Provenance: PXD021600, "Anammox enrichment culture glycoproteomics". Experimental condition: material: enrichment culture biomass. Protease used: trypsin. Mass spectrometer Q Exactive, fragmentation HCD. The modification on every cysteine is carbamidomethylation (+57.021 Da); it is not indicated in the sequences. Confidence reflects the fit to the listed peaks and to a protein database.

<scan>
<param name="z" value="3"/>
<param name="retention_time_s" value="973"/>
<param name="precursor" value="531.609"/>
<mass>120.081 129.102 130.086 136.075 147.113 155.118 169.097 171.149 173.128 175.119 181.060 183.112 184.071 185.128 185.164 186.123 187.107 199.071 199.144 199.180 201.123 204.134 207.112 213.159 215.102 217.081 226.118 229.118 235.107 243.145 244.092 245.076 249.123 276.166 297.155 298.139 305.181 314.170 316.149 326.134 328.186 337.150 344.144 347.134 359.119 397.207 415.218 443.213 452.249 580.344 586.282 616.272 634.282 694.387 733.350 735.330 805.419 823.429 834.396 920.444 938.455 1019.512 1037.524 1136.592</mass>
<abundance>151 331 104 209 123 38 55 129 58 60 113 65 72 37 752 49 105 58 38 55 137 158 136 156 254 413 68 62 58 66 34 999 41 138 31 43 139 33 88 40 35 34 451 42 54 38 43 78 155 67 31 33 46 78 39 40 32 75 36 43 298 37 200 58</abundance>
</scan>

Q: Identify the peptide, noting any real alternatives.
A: IVDEVVDENKFTGK (confident)

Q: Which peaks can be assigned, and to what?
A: y1 = 147.113 | y2 = 204.134 | y3 = 305.181 | y4 = 452.249 | y5 = 580.344 | y6 = 694.387 | y7 = 823.429 | y8 = 938.455 | y9 = 1037.524 | y10 = 1136.592 | b2 = 213.159 | b3 = 328.186 | y1-H2O = 129.102 | y1-NH3 = 130.086 | y2-H2O = 186.123 | y2-NH3 = 187.107 | y7-H2O = 805.419 | y8-H2O = 920.444 | y9-H2O = 1019.512 | a2 = 185.164 | internal-VVD = 314.170 | internal-VDE-H2O = 326.134 | internal-VDE = 344.144 | internal-DEN = 359.119 | internal-VDEV = 443.213 | Imm-F = 120.081

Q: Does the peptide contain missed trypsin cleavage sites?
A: After K10; 1 in total.